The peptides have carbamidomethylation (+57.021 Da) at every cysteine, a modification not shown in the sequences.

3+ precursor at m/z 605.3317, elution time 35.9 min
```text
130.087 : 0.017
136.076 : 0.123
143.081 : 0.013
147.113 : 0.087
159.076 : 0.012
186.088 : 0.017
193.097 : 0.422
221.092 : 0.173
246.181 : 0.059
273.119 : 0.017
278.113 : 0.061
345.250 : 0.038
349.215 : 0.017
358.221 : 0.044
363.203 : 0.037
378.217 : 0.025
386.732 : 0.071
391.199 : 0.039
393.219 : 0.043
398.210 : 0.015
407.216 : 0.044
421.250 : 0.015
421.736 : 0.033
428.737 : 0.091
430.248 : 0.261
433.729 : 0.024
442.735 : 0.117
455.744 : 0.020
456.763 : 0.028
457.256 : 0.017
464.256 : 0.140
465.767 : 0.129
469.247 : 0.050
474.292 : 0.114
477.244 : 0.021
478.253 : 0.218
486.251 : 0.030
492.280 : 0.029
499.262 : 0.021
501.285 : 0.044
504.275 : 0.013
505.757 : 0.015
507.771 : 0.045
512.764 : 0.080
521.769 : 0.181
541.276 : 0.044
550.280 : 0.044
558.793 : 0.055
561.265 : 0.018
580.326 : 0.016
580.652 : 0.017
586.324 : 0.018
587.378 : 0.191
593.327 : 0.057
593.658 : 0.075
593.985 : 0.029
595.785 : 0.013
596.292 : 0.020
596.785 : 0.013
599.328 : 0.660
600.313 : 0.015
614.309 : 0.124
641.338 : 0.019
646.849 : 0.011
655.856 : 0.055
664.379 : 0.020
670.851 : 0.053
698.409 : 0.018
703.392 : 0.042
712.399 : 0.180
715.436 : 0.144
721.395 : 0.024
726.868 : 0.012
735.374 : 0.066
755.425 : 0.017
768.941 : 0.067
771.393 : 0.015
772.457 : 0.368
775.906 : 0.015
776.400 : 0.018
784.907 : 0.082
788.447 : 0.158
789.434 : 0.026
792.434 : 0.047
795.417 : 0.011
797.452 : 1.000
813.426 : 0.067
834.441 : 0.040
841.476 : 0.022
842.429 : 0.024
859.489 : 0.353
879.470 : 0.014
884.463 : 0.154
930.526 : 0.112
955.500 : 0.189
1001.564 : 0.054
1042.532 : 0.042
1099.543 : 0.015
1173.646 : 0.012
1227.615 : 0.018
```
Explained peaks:
147.113	y1
246.181	y2
345.250	y3
474.292	y4
587.378	y5
715.436	y6
358.221	y6++
772.457	y7
386.732	y7++
859.489	y8
430.248	y8++
930.526	y9
465.767	y9++
1001.564	y10
501.285	y10++
1173.646	y12
655.856	y13++
712.399	y14++
768.941	y15++
797.452	y16++
586.324	y17+++
221.092	b2
278.113	b3
391.199	b4
641.338	b6
813.426	b8
407.216	b8++
884.463	b9
442.735	b9++
955.500	b10
478.253	b10++
1042.532	b11
521.769	b11++
1099.543	b12
550.280	b12++
1227.615	b13
614.309	b13++
670.851	b14++
735.374	b15++
784.907	b16++
834.441	b17++
130.087	y1-NH3
698.409	y6-NH3
349.215	y6-H2O++
755.425	y7-NH3
378.217	y7-NH3++
841.476	y8-H2O
421.736	y8-NH3++
456.763	y9-H2O++
457.256	y9-NH3++
492.280	y10-H2O++
646.849	y13-H2O++
703.392	y14-H2O++
788.447	y16-H2O++
795.417	b8-H2O
398.210	b8-H2O++
433.729	b9-H2O++
469.247	b10-H2O++
512.764	b11-H2O++
541.276	b12-H2O++
775.906	b16-H2O++
776.400	b16-NH3++
193.097	a2
363.203	a4
599.328	prec-H2O+++
143.081	AA internal
159.076	AS internal
186.088	GQ internal
273.119	SGQ internal
136.076	imm. Y
Rank 1: GYGLLHTAAASGQIEVVK
Conf.: 0.99
Lower-ranked matches: none close
Chemical formula: C81H132N22O25
Monoisotopic mass: 1812.9734 Da
Error: -0.1 ppm
Cleavages seen: 16 of 17
Neutral mass: 1812.973 Da
Order not shown by the fragments: T7-A8

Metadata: Experimental condition: run type: standard. Precursor fragmentation: HCD. Material: synthetic peptides.